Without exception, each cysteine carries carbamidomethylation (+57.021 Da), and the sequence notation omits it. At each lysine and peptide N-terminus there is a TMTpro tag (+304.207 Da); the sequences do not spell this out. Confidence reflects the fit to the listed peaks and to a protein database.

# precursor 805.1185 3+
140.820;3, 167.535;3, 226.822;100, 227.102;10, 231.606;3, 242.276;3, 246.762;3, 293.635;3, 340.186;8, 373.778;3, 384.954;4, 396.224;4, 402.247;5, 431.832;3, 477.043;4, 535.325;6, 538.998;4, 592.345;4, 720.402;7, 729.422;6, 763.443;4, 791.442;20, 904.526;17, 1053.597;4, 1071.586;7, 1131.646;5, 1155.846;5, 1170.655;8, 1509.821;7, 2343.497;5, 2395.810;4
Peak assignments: 402.25 -> y3 +VQR | 729.42 -> y6 +VEV | 1071.59 -> y9 +DQV | 1170.66 -> y10 +V | 1509.82 -> y13 +PEL | 535.33 -> b2 +VM | 592.35 -> b3 +G | 720.40 -> b4 +Q | 791.44 -> b5 +A | 904.53 -> b6 +L | 763.44 -> a5 | 340.19 -> int LPE
Rank 1: VMGQALPELVDQVVEVVQR (confidence 99%)
Molecular formula: C100[13C]7H182N26[15N]2O32S
Precursor error: -1.4 ppm
Matched intensity: 36%
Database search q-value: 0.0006
Stretches of unproven order: V1-M2, P7-L9, D11-V13, V14-V16, V17-R19

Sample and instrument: For digestion, trypsin was used. Data acquired on Orbitrap Fusion Lumos.